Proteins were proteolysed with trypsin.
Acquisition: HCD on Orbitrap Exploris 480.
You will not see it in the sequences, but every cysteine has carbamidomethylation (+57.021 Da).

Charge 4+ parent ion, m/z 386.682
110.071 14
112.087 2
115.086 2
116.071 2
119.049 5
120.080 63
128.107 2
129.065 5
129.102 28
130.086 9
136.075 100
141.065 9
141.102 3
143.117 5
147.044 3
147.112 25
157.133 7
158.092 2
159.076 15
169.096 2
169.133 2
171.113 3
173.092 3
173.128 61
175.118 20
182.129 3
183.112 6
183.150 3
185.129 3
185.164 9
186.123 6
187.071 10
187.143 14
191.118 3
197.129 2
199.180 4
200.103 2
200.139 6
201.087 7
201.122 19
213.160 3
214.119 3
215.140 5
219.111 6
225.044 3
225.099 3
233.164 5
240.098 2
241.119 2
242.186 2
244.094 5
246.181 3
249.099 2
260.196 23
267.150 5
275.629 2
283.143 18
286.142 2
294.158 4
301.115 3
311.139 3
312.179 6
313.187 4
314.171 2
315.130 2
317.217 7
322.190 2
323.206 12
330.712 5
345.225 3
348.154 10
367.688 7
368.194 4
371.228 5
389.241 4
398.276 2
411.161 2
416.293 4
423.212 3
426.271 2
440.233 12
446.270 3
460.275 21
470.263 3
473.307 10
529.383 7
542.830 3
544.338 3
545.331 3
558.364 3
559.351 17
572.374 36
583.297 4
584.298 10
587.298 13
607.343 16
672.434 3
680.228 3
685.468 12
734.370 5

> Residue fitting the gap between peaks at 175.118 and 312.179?
Spacing 137.061 -> histidine (H), residue mass 137.059.

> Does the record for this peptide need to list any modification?
The answer is no.

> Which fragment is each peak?
imm(H) (110.07) | imm(R-NH3) (112.09) | imm(F) (120.08) | y1-NH3 (158.09) | y1 (175.12) | y4^2 (294.16) | y2 (312.18) | y5^2 (367.69) | b4 (411.16) | y3-NH3 (423.21) | y3 (440.23) | y4 (587.30) | b7-NH3 (680.23) | y5 (734.37)

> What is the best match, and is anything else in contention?
1) GSHENGDIFFQHR	secure

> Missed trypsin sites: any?
There are none.

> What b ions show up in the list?
b4.

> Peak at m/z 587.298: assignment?
The ion y4 gives the peak at m/z 587.298; it corresponds to the last 4 residues (FQHR), charge 1+.

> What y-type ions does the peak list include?
y1, y2, y3, y4 and y5.